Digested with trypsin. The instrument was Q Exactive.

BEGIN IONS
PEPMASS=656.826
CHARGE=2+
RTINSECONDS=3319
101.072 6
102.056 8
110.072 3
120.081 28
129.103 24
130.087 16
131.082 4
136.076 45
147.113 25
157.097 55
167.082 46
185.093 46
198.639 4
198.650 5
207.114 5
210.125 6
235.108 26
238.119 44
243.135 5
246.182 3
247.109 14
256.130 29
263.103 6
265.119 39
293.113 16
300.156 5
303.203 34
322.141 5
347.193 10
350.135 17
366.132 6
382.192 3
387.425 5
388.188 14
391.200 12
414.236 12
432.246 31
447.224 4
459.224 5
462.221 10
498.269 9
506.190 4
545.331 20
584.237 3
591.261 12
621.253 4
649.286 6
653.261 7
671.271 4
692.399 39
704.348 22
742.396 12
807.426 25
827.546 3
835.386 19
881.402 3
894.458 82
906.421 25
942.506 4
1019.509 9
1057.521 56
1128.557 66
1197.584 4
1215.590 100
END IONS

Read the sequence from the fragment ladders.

Since the precursor at m/z 656.826 has charge 2+, its neutral mass is 1311.637 Da.

y series | from C-terminus | start H2O + H+ (19.018):
y1 147.113: +128.095 = K
y2 246.182: +99.069 = V
y3 303.203: +57.021 = G
y4 432.246: +129.043 = E
y5 545.331: +113.085 = L/I
y6 692.399: +147.068 = F
y7 807.426: +115.027 = D
y8 894.458: +87.032 = S
y9 1057.521: +163.063 = Y
y10 1128.557: +71.036 = A
y11 1215.590: +87.033 = S
From the last y ion up to MH+: 97.05 = P

b series, reading in from the N-terminus, initial value a proton (1.007):
b2 185.093: +184.086 = a gap that may be P + S (this step gives no order)
b3 256.130: +71.037 = A
b? 621.253: +365.123 = a gap (residues unknown)
b? 881.402: +260.149 = a gap that may be F + L/I (this step gives no order)

Matched to PSAYSDFLEGVK, 1311.635 Da calc. The steps do not tell L from I, so the letters chosen there are not shown by the ladders.

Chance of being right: 99%
Annotation: 147.113 = y1+, 246.182 = y2+, 303.203 = y3+, 432.246 = y4+, 545.331 = y5+, 692.399 = y6+, 807.426 = y7+, 894.458 = y8+, 1057.521 = y9+, 1128.557 = y10+, 1215.590 = y11+, 185.093 = b2+, 256.130 = b3+, 621.253 = b6+, 881.402 = b8+, 129.103 = y1-H2O+, 130.087 = y1-NH3+, 414.236 = y4-H2O+, 1197.584 = y11-H2O+, 167.082 = b2-H2O+, 238.119 = b3-H2O+, 157.097 = a2+, 207.114 = internal AY-CO, 235.108 = internal AY, 243.135 = internal LE, 263.103 = internal DF, 300.156 = internal LEG, 322.141 = internal SAY, 350.135 = internal SDF, 366.132 = internal YSD, 447.224 = internal FLEG, 102.056 = Imm-E, 120.081 = Imm-F, 136.076 = Imm-Y